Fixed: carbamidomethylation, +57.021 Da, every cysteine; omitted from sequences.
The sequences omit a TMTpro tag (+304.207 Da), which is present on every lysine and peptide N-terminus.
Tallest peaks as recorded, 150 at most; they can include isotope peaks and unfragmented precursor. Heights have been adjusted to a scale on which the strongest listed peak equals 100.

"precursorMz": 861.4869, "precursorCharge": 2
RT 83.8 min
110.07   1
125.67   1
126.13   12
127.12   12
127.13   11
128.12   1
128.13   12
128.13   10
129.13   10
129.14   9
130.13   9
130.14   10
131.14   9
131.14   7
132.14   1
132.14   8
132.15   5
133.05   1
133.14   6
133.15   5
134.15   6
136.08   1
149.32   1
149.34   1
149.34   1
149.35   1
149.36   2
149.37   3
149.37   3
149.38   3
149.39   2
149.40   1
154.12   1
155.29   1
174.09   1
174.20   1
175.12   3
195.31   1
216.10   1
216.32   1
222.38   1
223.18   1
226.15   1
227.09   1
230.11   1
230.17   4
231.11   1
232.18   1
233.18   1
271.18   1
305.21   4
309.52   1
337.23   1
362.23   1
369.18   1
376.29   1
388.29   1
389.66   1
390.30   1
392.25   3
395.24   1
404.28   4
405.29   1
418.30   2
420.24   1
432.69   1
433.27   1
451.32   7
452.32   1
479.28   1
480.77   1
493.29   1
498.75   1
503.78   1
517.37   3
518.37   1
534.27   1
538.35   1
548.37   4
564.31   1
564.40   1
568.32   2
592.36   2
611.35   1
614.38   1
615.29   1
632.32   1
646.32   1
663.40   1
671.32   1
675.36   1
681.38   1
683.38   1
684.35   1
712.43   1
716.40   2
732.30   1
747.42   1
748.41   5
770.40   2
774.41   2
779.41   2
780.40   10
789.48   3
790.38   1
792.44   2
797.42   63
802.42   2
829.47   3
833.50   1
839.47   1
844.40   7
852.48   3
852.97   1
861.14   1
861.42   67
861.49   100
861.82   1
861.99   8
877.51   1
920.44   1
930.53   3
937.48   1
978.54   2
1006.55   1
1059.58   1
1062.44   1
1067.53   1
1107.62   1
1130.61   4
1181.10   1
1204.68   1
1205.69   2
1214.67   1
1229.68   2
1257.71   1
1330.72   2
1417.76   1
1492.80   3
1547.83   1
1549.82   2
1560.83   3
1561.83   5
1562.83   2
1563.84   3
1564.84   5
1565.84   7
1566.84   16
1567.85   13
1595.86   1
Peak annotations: y1 +R 175.12, y8 930.53, y9 +E 1059.58, y10 +A 1130.61, y11 +V 1229.68, y12 +T 1330.72, b1 +S 392.25, b2 +T 493.29, b3 +V 592.36, b4 +A 663.40, b5 +E 792.44, b7 +SV 978.54, y2-NH3 271.18, precursor-H2O++ 852.48, precursor-NH3++ 852.97, precursor++ 861.49, whole tag 305.21, reporter ion 126.13, reporter ion 127.12, reporter ion 127.13, reporter ion 128.12, reporter ion 128.13, reporter ion 128.13, reporter ion 129.13, reporter ion 129.14, reporter ion 130.13, reporter ion 130.14, reporter ion 131.14, reporter ion 131.14, reporter ion 132.14, reporter ion 132.14, reporter ion 132.15, reporter ion 133.14, reporter ion 133.15, reporter ion 134.15, precursor++ M+1 861.99
Possible sequences:
1. STVAESVSQQILR [90%]
PTMs: only the fixed ones
Molecular formula: C67[13C]7H129N19[15N]2O25
Error: -3.0 ppm
Backbone bonds with an ion: 7 of 12
Residues whose order the peaks leave open: S6-V7, S8-L12

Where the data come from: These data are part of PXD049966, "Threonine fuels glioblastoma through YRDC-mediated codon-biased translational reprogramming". In terms of species, the sample is from Homo sapiens. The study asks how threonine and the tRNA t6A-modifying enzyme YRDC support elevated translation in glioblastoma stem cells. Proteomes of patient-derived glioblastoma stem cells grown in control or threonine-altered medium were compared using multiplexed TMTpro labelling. The enzyme used for digestion was trypsin. Spectra were recorded on Orbitrap Fusion Lumos using HCD fragmentation.